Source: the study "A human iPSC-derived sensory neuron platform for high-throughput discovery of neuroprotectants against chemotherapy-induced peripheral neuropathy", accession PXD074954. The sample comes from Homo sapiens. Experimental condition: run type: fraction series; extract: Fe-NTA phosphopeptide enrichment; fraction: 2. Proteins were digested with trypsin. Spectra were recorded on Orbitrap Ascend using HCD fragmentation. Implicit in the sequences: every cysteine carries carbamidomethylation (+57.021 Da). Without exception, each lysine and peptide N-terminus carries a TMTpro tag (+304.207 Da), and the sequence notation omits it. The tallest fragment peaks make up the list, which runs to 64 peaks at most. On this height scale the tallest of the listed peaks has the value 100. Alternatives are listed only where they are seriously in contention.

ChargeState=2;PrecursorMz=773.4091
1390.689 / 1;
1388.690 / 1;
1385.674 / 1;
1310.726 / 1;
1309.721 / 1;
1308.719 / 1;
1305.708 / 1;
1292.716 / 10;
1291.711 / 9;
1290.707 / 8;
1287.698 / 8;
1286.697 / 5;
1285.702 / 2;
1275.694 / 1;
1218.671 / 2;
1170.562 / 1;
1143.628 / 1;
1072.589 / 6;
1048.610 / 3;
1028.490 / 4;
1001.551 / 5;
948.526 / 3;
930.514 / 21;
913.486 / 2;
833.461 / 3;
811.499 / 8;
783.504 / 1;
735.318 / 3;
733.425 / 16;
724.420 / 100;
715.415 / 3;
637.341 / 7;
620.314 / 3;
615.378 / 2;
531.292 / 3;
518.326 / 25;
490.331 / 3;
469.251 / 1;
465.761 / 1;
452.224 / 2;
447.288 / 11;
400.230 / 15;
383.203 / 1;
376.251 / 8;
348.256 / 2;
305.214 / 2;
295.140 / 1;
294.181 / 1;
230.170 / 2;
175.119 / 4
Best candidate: AAAPPVPAS[+79.9663]PQR
Confidence: 99%
Chemical formula: C59[13C]7H110N17[15N]2O21P; Share of listed intensity explained: 73%; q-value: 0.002; Source protein: DNA-binding protein RFX2 (RFX2, P48378); Position in protein: 20-31; Organism: Homo sapiens; Measured neutral mass: 1544.804 Da; Stretches of unproven order: P5-V6, P7-S9, P10-Q11
Peak labels: y1 at 175.119, int PPV at 294.181, whole tag at 305.214, a1 at 348.256, b1 at 376.251, y3-NH3 at 383.203, y3 at 400.230, b2 at 447.288, y9-H3PO4²⁺ at 465.761, y4-H3PO4 at 469.251, a3 at 490.331, b3 at 518.326, b4 at 615.378, y6-H3PO4 at 637.341, prec-H3PO4²⁺ at 724.420, y6 at 735.318, a6 at 783.504, b6 at 811.499, y8-H3PO4 at 833.461, y9-H3PO4 at 930.514, y10-H3PO4 at 1001.551, y9 at 1028.490, b9-H3PO4 at 1048.610, y11-H3PO4 at 1072.589, y11 at 1170.562